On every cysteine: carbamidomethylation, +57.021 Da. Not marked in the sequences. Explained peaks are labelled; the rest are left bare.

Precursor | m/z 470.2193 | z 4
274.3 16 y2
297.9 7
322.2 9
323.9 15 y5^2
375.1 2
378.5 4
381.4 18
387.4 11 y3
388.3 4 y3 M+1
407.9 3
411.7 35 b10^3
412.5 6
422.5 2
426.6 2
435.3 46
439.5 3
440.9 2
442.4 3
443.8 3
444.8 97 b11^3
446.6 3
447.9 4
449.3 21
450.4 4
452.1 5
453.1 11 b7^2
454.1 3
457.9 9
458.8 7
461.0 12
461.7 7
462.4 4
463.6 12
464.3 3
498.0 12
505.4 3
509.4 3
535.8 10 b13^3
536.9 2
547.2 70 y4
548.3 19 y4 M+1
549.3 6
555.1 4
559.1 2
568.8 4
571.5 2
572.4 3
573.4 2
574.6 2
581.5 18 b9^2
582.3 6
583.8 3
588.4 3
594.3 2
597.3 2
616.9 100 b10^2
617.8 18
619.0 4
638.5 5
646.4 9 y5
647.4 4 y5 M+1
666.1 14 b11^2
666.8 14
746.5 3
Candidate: HYHDHDVPCAVCLVR - 99%
Modified residues: only the fixed ones | Chemical formula: C80H120N26O23S2 | Calculated mass: 1876.8461 Da | Matched intensity: 58% | Bonds covered: 6 of 14 | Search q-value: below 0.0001 | Neutral mass: 1876.848 Da

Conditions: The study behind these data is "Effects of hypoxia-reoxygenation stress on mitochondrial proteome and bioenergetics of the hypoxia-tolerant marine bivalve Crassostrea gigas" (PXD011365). The sample was obtained from Magallana gigas. Conditions of this sample: material: gill mitochondria; extract: phosphoprotein-enriched mitochondrial proteins. Peptides were produced with trypsin as the protease. Low-resolution MS/MS; allow 0.5 m/z on fragment masses.